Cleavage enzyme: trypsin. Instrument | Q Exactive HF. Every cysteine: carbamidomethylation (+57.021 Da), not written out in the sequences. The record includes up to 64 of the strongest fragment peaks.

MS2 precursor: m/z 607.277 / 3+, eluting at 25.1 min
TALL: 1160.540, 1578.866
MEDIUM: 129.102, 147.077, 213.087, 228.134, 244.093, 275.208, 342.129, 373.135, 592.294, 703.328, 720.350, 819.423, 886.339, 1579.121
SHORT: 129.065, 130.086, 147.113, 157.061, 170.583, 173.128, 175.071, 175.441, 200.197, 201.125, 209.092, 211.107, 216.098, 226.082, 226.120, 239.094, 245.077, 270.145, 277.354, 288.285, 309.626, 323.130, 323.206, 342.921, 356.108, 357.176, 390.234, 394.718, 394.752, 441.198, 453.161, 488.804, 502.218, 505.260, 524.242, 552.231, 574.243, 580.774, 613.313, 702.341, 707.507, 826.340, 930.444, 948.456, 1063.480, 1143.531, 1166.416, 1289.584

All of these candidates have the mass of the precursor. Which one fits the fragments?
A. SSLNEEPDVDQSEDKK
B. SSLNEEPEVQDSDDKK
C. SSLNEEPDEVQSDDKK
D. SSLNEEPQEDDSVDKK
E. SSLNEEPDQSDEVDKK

C, that is, SSLNEEPDEVQSDDKK.

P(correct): 0.99
Marked peaks: {"y1": 147.113, "y2": 275.208, "y3": 390.234, "y4": 505.260, "y5": 592.294, "y6": 720.350, "y7": 819.423, "y8": 948.456, "y9": 1063.480, "y10": 1160.540, "y10 2+": 580.774, "y11": 1289.584, "b2": 175.071, "y1-H2O": 129.102, "y1-NH3": 130.086, "y6-H2O": 702.341, "y6-NH3": 703.328, "y8-H2O": 930.444, "b2-H2O": 157.061, "b3-H2O": 270.145, "a2": 147.077, "int SL-CO": 173.128, "int SL": 201.125, "int PD": 213.087, "int QS": 216.098, "int NE-H2O": 226.082, "int LN": 228.134, "int NE": 244.093, "int DE": 245.077, "int EPD": 342.129, "int LNE": 357.176, "int NEE": 373.135, "int PDEV": 441.198}